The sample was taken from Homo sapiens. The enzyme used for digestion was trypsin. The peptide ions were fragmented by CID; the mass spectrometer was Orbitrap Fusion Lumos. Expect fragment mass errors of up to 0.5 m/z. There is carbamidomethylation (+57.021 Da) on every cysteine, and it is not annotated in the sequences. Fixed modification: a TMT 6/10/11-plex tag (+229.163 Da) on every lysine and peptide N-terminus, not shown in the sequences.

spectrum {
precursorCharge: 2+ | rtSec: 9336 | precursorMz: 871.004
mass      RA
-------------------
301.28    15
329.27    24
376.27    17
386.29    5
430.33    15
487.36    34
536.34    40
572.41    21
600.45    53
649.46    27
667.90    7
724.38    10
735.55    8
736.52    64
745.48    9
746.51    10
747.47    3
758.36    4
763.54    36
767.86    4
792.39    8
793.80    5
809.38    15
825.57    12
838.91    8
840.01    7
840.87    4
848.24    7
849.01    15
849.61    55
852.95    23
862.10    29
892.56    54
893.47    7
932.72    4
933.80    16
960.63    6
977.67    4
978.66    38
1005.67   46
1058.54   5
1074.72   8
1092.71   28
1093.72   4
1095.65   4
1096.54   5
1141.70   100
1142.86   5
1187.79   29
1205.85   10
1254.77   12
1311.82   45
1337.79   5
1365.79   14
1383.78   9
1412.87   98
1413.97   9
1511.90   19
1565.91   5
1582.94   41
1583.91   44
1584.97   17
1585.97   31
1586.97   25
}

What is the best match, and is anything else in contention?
{"VTGIYELSLCK": "secure"}

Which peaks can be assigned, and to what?
301.28 → a1
329.27 → b1
376.27 → y1
430.33 → b2
487.36 → b3
536.34 → y2
572.41 → a4
600.45 → b4
649.46 → y3
735.55 → a5
736.52 → y4
745.48 → b5-H2O
763.54 → b5
849.61 → y5
862.10 → p-H2O 2+
892.56 → b6
893.47 → b6 iso1
960.63 → y6-H2O
977.67 → a7
978.66 → y6
1005.67 → b7
1074.72 → b8-H2O
1092.71 → b8
1093.72 → b8 iso1
1141.70 → y7
1142.86 → y7 iso1
1187.79 → b9-H2O
1205.85 → b9
1254.77 → y8
1311.82 → y9
1337.79 → a10
1365.79 → b10
1412.87 → y10
1413.97 → y10 iso1

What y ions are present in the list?
y1, y2, y3, y4, y5, y6, y7, y8, y9 and y10.

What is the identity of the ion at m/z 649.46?
Peak m/z 649.46 -> y3: the last 3 residues (LCK), charge 1+.

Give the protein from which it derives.
Kinesin-like protein KIF1B (KIF1B, O60333), residues 1438 to 1448.

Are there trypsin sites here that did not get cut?
No missed sites.